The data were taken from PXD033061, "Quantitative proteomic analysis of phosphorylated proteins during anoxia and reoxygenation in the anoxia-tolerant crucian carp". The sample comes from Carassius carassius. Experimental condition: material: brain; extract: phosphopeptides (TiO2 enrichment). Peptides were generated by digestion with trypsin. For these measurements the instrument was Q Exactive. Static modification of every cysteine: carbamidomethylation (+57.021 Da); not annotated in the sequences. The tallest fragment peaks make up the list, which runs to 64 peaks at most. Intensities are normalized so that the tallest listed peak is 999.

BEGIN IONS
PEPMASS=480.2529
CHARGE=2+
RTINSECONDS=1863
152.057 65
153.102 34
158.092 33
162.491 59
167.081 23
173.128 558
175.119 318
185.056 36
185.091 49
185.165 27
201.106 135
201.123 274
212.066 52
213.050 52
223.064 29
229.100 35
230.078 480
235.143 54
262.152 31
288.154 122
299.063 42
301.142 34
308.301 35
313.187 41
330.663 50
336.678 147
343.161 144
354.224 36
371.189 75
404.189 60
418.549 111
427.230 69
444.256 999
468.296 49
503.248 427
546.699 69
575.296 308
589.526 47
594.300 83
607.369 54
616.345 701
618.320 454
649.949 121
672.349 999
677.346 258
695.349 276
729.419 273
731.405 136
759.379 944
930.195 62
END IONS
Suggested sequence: SLSPMPTAR, almost certain
Mods: none
Molecular formula: C40H70N12O13S
Cleavages seen: 5 of 8
Precursor neutral mass: 958.491 Da
Residues whose order the peaks leave open: S1-L2, P6-A8
Ions assigned:
mz,ion
158.092,y1-NH3
167.081,internal SP-H2O
173.128,a2
175.119,y1
185.091,internal SP
201.106,internal PM-CO
201.123,b2
229.100,internal PM
288.154,b3
336.678,y6 2+
371.189,y7-H2O 2+
427.230,y4-NH3
444.256,y4
575.296,y5
672.349,y6
759.379,y7